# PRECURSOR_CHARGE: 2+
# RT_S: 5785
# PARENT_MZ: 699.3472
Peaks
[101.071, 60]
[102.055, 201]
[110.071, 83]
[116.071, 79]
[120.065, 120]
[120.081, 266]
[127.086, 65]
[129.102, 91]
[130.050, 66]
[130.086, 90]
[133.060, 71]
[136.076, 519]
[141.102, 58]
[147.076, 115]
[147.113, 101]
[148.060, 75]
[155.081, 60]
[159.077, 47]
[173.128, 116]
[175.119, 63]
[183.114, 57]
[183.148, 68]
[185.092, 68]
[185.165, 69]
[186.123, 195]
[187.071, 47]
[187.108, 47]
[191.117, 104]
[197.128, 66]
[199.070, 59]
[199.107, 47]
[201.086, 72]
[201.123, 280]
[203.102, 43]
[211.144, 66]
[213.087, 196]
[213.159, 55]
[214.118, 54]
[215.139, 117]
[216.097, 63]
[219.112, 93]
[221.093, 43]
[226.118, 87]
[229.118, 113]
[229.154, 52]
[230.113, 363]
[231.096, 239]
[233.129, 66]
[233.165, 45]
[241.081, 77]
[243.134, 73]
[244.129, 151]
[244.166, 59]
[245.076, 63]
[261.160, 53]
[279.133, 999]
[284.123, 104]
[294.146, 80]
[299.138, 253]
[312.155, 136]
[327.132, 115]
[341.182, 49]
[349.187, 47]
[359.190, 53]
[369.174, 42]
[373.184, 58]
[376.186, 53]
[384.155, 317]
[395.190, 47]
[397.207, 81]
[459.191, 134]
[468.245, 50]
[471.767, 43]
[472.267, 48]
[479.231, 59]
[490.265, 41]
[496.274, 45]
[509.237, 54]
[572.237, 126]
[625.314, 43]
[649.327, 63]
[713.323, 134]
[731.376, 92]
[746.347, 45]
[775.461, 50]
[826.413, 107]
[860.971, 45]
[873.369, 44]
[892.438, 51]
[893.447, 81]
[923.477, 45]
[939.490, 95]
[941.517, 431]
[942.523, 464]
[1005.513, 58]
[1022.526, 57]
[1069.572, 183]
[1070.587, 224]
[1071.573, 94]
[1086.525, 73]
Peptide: DPVM[Oxidation]LLSFANM[Oxidation]K, strong
Modified residues: oxidation on M4 and oxidation on M11; Molecular formula: C61H100N14O19S2; Theoretical neutral mass: 1396.6731 Da; Precursor error: +4.9 ppm; Matched intensity: 16%; Bond coverage: 8 of 11; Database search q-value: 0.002; Taxon: Blautia producta; Measured neutral mass: 1396.680 Da; Order taken from the database: D1-P2, S7-F8, A9-N10
Ions assigned:
immonium F	120.081
b2	213.087
b3	312.155
b4	459.191
y6	713.323
y7	826.413
y1	147.113
y8	939.490
y1-H2O	129.102
y1-NH3	130.086
y2	294.146
y9	1086.525
a2	185.092
y6-CH4SO	649.327
y4	479.231
y9-CH4SO	1022.526
b4-CH4SO	395.190

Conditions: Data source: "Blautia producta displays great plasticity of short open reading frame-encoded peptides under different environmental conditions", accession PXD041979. This sample is of Blautia producta ATCC 27340 = DSM 2950 origin. Enzymatic digestion was performed using trypsin. Note that fragmentation was by HCD.